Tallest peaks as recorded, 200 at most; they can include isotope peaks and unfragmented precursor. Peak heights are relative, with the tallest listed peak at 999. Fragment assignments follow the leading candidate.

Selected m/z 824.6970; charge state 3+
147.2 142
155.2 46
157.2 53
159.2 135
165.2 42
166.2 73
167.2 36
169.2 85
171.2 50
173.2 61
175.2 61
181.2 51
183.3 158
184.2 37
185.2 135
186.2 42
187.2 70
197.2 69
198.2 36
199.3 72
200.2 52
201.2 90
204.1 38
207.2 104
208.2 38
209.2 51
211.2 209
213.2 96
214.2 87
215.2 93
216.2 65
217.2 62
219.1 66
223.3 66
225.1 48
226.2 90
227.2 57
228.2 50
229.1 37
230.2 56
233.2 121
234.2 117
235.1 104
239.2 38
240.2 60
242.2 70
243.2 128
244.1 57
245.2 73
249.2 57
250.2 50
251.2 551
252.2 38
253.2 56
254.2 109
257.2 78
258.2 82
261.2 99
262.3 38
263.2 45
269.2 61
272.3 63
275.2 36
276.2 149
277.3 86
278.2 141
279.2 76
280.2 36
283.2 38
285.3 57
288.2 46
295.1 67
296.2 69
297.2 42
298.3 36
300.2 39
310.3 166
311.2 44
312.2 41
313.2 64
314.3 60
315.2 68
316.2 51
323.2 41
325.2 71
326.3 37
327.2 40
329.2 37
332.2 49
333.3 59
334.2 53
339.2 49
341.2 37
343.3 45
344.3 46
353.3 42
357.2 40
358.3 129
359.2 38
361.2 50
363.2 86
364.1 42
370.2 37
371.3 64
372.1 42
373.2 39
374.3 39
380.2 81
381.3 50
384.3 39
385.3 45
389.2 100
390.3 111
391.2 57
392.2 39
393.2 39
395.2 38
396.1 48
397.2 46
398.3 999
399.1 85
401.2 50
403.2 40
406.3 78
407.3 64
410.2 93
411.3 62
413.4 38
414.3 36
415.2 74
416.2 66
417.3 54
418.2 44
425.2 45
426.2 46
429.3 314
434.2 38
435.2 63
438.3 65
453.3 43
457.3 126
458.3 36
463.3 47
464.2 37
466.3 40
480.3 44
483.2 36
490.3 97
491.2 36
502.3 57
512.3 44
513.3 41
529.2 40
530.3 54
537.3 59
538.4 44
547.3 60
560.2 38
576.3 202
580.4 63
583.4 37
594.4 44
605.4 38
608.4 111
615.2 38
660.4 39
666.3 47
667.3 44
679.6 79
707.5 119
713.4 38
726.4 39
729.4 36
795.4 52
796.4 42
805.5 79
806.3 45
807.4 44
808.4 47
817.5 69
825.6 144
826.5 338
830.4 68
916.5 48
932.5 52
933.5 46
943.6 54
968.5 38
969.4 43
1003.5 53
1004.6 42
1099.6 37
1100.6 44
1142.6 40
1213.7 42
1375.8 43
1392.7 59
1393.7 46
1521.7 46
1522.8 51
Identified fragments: y1 (147.2), y2 (333.3), y3 (390.3), y4 (537.3), y6 (795.4), y6^2 (398.3), y7 (932.5), y8 (1003.5), b2 (278.2), b2-NH3 (261.2), b3-NH3 (389.2), immonium W (159.2), y8 iso1 (1004.6)
Ranking:
#1 YNQASFQIESGEDAHEEFGWK: 99%
Modified residues: none
Elemental formula: C110H150N28O38
Explained intensity: 14%
Bond coverage: 8 of 20
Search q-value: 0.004
Source protein: Transmembrane 9 superfamily member (552455, A0A7M7RAW8)
Position in protein: 328-348
Observed mass: 2471.069 Da

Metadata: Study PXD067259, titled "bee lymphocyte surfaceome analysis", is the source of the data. Derived from Apis mellifera. Recorded for this sample: material: hemocytes; extract: cell-surface tryptic shaving peptides. Protease: trypsin. The fragmentation method was HCD, and the measurements were made on Orbitrap Exploris 240. The fragment scans are low resolution (about ±0.5 m/z).